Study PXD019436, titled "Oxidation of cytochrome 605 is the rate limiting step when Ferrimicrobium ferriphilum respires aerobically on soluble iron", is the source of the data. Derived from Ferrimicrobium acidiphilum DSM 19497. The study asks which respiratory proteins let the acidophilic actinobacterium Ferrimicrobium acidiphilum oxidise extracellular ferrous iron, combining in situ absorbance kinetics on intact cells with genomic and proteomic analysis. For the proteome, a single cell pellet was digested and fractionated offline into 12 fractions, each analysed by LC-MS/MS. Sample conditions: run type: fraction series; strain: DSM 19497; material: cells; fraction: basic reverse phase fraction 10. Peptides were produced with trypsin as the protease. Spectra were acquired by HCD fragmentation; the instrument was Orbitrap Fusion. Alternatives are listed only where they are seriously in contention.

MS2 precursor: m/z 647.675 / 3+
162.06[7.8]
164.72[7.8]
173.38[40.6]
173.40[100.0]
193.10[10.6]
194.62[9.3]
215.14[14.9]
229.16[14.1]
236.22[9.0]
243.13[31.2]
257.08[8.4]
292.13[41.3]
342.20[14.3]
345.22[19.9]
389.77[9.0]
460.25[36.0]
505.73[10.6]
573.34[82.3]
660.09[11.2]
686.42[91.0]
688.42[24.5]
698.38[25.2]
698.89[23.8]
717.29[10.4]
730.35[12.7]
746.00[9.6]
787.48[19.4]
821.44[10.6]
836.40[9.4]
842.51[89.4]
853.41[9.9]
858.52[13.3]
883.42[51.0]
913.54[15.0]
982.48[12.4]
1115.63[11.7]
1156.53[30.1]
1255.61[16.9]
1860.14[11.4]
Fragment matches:
y3: 345.22
y4: 460.25
y5: 573.34
y6: 686.42
y8: 842.51
y9: 913.54
b2: 243.13
b3: 342.20
b6: 730.35
b11: 1156.53
b12: 1255.61
a2: 215.14
ID: LEVWDSPNSAGVIIDAVR (firm)
Modified residues: none
Elemental formula: C86H137N23O28
Backbone bonds with an ion: 10 of 17
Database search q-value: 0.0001
Source protein: Inositol-3-phosphate synthase (ino1, A0A0D8FT57)
Location: 294-311
Organism: Ferrimicrobium acidiphilum
Measured neutral mass: 1940.003 Da
Residues the ladder does not order: L1-E2, W4-S6, P7-S9, A16-R18